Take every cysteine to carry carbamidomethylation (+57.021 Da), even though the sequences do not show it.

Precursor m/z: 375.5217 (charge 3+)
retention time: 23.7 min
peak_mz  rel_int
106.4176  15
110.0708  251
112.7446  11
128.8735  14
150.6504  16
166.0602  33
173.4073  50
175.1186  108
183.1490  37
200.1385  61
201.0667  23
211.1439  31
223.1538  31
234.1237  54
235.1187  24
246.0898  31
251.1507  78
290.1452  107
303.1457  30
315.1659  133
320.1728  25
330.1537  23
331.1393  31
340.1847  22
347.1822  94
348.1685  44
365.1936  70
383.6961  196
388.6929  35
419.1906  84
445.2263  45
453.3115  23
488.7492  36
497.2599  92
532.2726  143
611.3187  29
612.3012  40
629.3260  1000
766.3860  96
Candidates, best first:
1) MNLHPLEDR (confidence 0.99)
Chemical formula: C47H77N15O15S | Intensity explained: 81% | Cleavages seen: 8 of 8 | Protein: Co-chaperonin GroES (groS1, A0A0D8FX15) | Protein positions: 1-9 | Species: Ferrimicrobium acidiphilum | Observed mass: 1123.543 Da
Fragment annotation:
  110.07 imm(H)
  175.12 y(1)+
  183.15 PL-CO internal
  211.14 PL internal
  223.15 LH-CO internal
  235.12 HP internal
  246.09 b(2)+
  251.15 LH internal
  290.15 y(2)+
  315.17 y(5)++
  340.18 PLE internal
  365.19 NLH internal
  383.70 y(6)++
  419.19 y(3)+
  488.75 y(8)-NH3++
  497.26 y(8)++
  532.27 y(4)+
  611.32 y(5)-H2O+
  612.30 y(5)-NH3+
  629.33 y(5)+
  766.39 y(6)+

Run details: organism=Ferrimicrobium acidiphilum DSM 19497. Recorded for this sample: strain: DSM 19497; material: cells. Protease for the digest: trypsin. Fragmentation: HCD; instrument: Orbitrap Fusion.